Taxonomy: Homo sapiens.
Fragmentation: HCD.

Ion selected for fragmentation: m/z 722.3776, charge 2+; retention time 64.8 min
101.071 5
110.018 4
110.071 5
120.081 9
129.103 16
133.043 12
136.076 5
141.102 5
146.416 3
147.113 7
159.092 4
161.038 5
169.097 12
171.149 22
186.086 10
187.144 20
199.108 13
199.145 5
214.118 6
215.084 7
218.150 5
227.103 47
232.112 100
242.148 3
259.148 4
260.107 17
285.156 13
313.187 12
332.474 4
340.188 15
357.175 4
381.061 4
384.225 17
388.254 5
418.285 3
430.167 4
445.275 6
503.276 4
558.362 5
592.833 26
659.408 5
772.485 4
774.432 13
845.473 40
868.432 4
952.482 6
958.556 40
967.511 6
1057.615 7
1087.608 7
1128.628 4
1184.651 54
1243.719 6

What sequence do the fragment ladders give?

Converting the precursor at m/z 722.3776 (2+) to neutral mass gives 1442.741 Da.

y ladder from the C-terminus, baseline water + proton = 19.018:
y1 147.113: +128.095 = K
y2 218.150: +71.037 = A
y4 388.254: +170.104 = a gap that could be A + V, or G + L/I
y5 445.275: +57.021 = G
y6 558.362: +113.087 = L/I
y7 659.408: +101.046 = T
y8 774.432: +115.024 = D
y9 845.473: +71.041 = A
y10 958.556: +113.083 = L/I
y11 1087.608: +129.052 = E
y12 1184.651: +97.043 = P
From the final y ion to the full peptide (MH+): 259.10 = a gap that could be C(+57.02) + V, or M + Q

So far the sequence reads [259.10 Da]PELADTLG[170.104 Da]AK, with masses in place of the unread parts. Any L could be I.

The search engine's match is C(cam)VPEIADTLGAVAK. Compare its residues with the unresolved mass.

259.10 = C(cam)V (calculated 259.099)
170.104 = AV (calculated 170.106)
Whole peptide: calculated 1442.744 Da, measured 1442.741.

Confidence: very high, 99%
Assigned peaks: 129.103 [y1-H2O], 133.043 [a1], 147.113 [y1], 199.108 [int(PE-CO)], 218.150 [y2], 227.103 [int(PE)], 232.112 [a2], 242.148 [int(LGA)], 260.107 [b2], 340.188 [int(PEI)], 388.254 [y4], 445.275 [y5], 558.362 [y6], 592.833 [y12++], 659.408 [y7], 774.432 [y8], 845.473 [y9], 958.556 [y10], 1087.608 [y11], 1184.651 [y12]